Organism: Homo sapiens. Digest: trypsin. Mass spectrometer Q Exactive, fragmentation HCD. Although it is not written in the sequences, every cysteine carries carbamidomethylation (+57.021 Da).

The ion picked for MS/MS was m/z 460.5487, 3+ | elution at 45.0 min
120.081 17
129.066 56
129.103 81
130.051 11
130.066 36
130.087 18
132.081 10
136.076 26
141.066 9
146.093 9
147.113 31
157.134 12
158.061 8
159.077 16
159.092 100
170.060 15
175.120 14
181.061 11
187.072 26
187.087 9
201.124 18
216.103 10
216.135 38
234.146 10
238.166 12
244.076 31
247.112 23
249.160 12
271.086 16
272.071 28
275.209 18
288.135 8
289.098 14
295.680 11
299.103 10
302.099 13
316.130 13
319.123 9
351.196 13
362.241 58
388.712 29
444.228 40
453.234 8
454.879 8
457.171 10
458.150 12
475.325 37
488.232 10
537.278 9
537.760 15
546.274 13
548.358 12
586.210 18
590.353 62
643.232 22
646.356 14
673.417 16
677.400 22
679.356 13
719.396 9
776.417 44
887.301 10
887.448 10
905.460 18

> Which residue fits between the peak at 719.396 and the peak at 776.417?
Spacing 57.021 -> glycine (G), residue mass 57.021.

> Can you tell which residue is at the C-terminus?
Lysine, symbol K.

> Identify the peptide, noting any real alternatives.
- QCWEGEDLSKK | 0.99

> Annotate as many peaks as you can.
159.092 -> Imm-W; 129.103 -> y1-H2O; 590.353 -> y5; 362.241 -> y3; 776.417 -> y7; 444.228 -> y8-H2O²⁺; 216.135 -> internal-SK; 475.325 -> y4; 147.113 -> y1; 388.712 -> y7²⁺; 272.071 -> b2-NH3; 187.072 -> internal-EG; 643.232 -> b5-H2O; 586.210 -> b4-H2O; 130.087 -> y1-NH3; 905.460 -> y8; 201.124 -> internal-LS; 275.209 -> y2; 271.086 -> b2-H2O; 159.077 -> internal-EG-CO; 537.760 -> y9-NH3²⁺; 289.098 -> b2; 351.196 -> y6-H2O²⁺; 316.130 -> internal-WE; 302.099 -> internal-GED; 546.274 -> y9²⁺; 458.150 -> b3-NH3; 238.166 -> y4²⁺; 295.680 -> y5²⁺; 457.171 -> b3-H2O; 887.448 -> y8-H2O; 887.301 -> b7-H2O; 719.396 -> y6; 453.234 -> y8²⁺; 288.135 -> internal-WE-CO

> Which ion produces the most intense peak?
The peak at m/z 159.092 is the ion Imm-W, which here means the immonium ion of tryptophan.

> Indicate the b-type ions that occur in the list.
b2.

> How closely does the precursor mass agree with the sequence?
The mass error is +4.0 ppm, as the calculated m/z is 460.5468.